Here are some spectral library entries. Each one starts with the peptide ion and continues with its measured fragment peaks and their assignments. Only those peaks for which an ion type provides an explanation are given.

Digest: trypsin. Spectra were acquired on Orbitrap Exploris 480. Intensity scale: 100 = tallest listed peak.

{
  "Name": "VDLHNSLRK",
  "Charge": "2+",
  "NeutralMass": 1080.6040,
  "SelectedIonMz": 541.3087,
  "m_z": [129.1021, 147.1128, 187.1075, 201.1235, 215.1023, 223.1546, 251.1500, 252.1092, 303.2150, 366.1775, 368.7127, 416.2990, 425.2577, 437.2512, 465.2442, 471.2655, 482.7682, 483.2659, 503.3293, 579.2837, 599.3624, 600.3459, 617.3723, 737.4075, 754.4307, 850.4913, 867.5170, 935.5060, 982.5406, 1081.6095],
  "rel_int": [9, 4, 4, 2, 11, 3, 9, 2, 2, 2, 3, 2, 2, 7, 6, 1, 2, 4, 11, 3, 2, 6, 56, 13, 100, 7, 68, 10, 39, 90],
  "label": ["y1-H2O", "y1", "a2", "internal SL", "b2", "internal LH-CO", "internal LH", "internal HN", "y2", "internal DLH", "y6-H2O^2+", "y3", "y7-H2O^2+", "a4", "b4", "internal NSLR", "y8-H2O^2+", "y8-NH3^2+", "y4", "b5", "y5-H2O", "y5-NH3", "y5", "y6-NH3", "y6", "y7-NH3", "y7", "b8", "y8", "p"]
}
Estimated probability: 99%

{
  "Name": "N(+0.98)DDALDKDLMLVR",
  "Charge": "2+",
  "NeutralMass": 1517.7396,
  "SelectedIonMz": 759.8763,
  "m_z": [157.1335, 158.0923, 159.0761, 175.1191, 185.1278, 187.0715, 203.0649, 229.1186, 231.0611, 244.1286, 257.1615, 274.1872, 302.0987, 328.0775, 346.0880, 357.2124, 359.1550, 387.2714, 389.1300, 399.1135, 415.1811, 417.1250, 472.2403, 502.2140, 518.3121, 530.2118, 631.3962, 645.2328, 746.4221, 750.8734, 773.3281, 874.5172, 888.3552, 971.5333, 972.5236, 989.5436, 1001.4387, 1084.6250, 1102.6290, 1173.6672, 1288.6914, 1344.6389, 1385.7122, 1403.7185],
  "rel_int": [3, 2, 2, 23, 2, 5, 2, 1, 12, 3, 2, 5, 4, 2, 41, 1, 2, 7, 10, 3, 2, 34, 2, 6, 9, 5, 31, 3, 39, 4, 1, 49, 7, 1, 2, 100, 2, 1, 54, 44, 38, 1, 3, 29],
  "label": ["internal AL-CO", "y1-NH3", "internal DA-CO", "y1", "internal AL", "internal DA", "a2", "internal LD", "b2", "internal DK", "y2-NH3", "y2", "internal DDA", "b3-H2O", "b3", "internal LDK", "internal DKD", "y3", "a4", "b4-H2O", "internal DDAL", "b4", "internal LDKD", "a5", "y4", "b5", "y5", "b6", "y6", "p-H2O^2+", "b7", "y7", "b8", "y8-H2O", "y8-NH3", "y8", "b9", "y9-H2O", "y9", "y10", "y11", "b12", "y12-H2O", "y12"]
}
Estimated probability: 99%

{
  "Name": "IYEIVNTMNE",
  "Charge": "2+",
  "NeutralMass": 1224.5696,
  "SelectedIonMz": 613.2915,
  "m_z": [136.0757, 148.0605, 244.0928, 245.0767, 249.1597, 262.1034, 277.1546, 297.1568, 315.1667, 329.1288, 342.2037, 347.1403, 376.1165, 393.1426, 406.1970, 505.2654, 519.2811, 618.3495, 732.3946, 833.4396],
  "rel_int": [70, 42, 9, 51, 87, 70, 52, 9, 20, 10, 7, 6, 8, 7, 100, 19, 29, 11, 5, 7],
  "label": ["Imm-Y", "y1", "y2-H2O", "y2-NH3", "a2", "y2", "b2", "internal VNT-H2O", "internal VNT", "internal NTM-H2O", "internal EIV", "internal NTM", "y3-NH3", "y3", "b3", "internal YEIV", "b4", "b5", "b6", "b7"]
}
Estimated probability: 99%

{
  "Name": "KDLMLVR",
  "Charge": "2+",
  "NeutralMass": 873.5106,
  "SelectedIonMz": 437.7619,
  "m_z": [129.1146, 158.0927, 175.1190, 227.1027, 257.1611, 274.1875, 340.1867, 357.2125, 360.1572, 370.2457, 387.2715, 473.2425, 501.2862, 518.3129, 631.3963, 746.4228],
  "rel_int": [2, 4, 24, 8, 3, 4, 2, 2, 4, 2, 10, 2, 3, 24, 48, 100],
  "label": ["Imm-R", "y1-NH3", "y1", "b2-NH3", "y2-NH3", "y2", "b3-NH3", "b3", "internal DLM", "y3-NH3", "y3", "internal DLML", "y4-NH3", "y4", "y5", "y6"]
}
Estimated probability: 99%